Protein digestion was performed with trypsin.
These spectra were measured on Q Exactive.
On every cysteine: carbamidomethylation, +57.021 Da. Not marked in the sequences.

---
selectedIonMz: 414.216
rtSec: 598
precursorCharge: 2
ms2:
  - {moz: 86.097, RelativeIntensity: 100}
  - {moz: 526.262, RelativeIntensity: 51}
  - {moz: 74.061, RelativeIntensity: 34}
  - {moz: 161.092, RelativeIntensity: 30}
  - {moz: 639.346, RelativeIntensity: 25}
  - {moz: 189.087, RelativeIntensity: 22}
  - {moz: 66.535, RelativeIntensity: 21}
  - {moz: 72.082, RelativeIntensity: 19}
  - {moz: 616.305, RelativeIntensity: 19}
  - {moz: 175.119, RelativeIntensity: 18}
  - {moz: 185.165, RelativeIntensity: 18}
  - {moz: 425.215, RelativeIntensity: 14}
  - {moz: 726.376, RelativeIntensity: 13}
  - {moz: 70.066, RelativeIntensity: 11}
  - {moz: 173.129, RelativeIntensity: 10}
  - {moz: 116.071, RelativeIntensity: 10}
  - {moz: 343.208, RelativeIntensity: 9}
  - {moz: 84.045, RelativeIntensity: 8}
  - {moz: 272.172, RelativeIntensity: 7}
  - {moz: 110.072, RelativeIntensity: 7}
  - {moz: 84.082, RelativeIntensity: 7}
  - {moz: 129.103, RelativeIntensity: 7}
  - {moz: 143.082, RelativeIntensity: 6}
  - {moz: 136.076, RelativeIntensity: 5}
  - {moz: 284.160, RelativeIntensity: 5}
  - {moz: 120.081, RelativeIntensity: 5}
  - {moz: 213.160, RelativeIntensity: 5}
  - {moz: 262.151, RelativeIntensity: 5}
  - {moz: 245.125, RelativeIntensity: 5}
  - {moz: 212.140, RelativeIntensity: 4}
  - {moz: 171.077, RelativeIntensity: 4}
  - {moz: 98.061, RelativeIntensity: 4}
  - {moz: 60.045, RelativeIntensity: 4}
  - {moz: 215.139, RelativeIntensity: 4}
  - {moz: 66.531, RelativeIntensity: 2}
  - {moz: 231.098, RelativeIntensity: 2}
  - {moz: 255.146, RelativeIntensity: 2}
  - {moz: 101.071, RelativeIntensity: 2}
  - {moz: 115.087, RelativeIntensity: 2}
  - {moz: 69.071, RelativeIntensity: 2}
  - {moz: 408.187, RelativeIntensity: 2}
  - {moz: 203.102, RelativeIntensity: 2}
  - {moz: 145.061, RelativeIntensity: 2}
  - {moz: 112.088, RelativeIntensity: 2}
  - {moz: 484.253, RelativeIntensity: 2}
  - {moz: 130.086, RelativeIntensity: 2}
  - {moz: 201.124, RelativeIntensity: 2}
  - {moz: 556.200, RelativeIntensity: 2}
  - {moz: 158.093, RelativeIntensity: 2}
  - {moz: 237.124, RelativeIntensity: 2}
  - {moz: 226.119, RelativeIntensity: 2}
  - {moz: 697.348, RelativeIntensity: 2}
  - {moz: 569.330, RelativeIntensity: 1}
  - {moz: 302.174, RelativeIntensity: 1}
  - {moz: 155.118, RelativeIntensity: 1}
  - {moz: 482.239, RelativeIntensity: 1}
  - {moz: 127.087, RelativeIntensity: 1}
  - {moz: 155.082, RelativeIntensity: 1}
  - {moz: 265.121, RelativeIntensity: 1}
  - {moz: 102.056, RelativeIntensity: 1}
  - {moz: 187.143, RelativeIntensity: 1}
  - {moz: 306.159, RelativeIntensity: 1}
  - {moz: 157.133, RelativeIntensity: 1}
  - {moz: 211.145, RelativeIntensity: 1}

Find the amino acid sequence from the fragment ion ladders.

A neutral mass of 826.417 Da follows from the precursor at m/z 414.216 with charge 2+.

Here is the y series, read from the C-terminus and starting from water plus a proton (19.018):
y1 175.119: +156.101 = R
y2 262.151: +87.032 = S
y3 425.215: +163.064 = Y
y4 526.262: +101.047 = T
y5 639.346: +113.084 = L/I
y6 726.376: +87.030 = S
What remains between the final y ion and the whole peptide (MH+)? 101.05 = T

The b ladder begins at 1.007 (a proton) and is read from the N-terminus:
b2 189.087: +188.080 = maybe G + M, or S + T; order not shown
b3 302.174: +113.087 = L/I

It matches TSITYSR, which is 826.418 Da by calculation. These steps cannot tell L from I.

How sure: confident
Peak annotations: 175.119 [y1 +R], 262.151 [y2 +S], 425.215 [y3 +Y], 526.262 [y4 +T], 639.346 [y5 +I], 726.376 [y6 +S], 189.087 [b2 +TS], 302.174 [b3 +I], 158.093 [y1-NH3], 245.125 [y2-NH3], 408.187 [y3-NH3], 171.077 [b2-H2O], 284.160 [b3-H2O], 74.061 [a1], 161.092 [a2], 173.129 [internal-SI-CO], 187.143 [internal-IT-CO], 201.124 [internal-SI], 215.139 [internal-IT], 237.124 [internal-TY-CO], 265.121 [internal-TY], 60.045 [immonium S], 86.097 [immonium L/I], 112.088 [immonium R-NH3], 136.076 [immonium Y]